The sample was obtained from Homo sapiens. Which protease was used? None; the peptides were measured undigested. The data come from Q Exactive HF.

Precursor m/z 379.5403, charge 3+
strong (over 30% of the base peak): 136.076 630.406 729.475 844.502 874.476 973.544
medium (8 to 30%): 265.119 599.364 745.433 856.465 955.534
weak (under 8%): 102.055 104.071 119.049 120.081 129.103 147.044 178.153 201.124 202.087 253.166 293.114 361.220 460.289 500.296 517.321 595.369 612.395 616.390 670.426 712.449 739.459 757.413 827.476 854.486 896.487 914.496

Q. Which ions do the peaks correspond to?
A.
361.220  y3
460.289  y4
616.390  y5
729.475  y6
844.502  y7
973.544  y8
293.114  b2
599.364  y5-NH3
712.449  y6-NH3
827.476  y7-NH3
955.534  y8-H2O
265.119  a2
102.055  imm E
136.076  imm Y

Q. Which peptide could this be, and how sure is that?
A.
* YEDIRVSRV | 0.99

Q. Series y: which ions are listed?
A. y3, y4, y5, y6, y7 and y8.